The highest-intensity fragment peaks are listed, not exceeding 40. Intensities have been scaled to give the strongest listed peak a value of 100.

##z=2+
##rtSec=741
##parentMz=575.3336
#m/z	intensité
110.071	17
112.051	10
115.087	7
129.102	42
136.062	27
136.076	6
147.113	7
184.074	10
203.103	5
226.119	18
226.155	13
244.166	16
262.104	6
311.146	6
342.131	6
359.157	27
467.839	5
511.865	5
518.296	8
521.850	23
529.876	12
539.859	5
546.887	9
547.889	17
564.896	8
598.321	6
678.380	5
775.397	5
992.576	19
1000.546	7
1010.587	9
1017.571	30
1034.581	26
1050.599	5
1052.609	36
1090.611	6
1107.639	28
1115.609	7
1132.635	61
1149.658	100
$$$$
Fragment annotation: y2 at 244.166; b8 at 1034.581; y2-18 at 226.155; b5-17 at 678.380; b8-17 at 1017.571; p at 1149.658
Proposed sequence: RRRPENPKP
ID confidence: 90%
Modifications: none; Precursor error: -0.0 ppm; Matched intensity: 29%; Order not fixed by the main ion series: R1-P7

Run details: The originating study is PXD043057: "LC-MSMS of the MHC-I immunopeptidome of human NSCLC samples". Material from Homo sapiens was analysed. Conditions of this sample: material: lung tumor tissue; clinical group: non-small cell lung carcinoma; extract: MHC class I immunoprecipitation (W6/32), eluted peptides. Protease digestion: not performed. Run on orbitrap.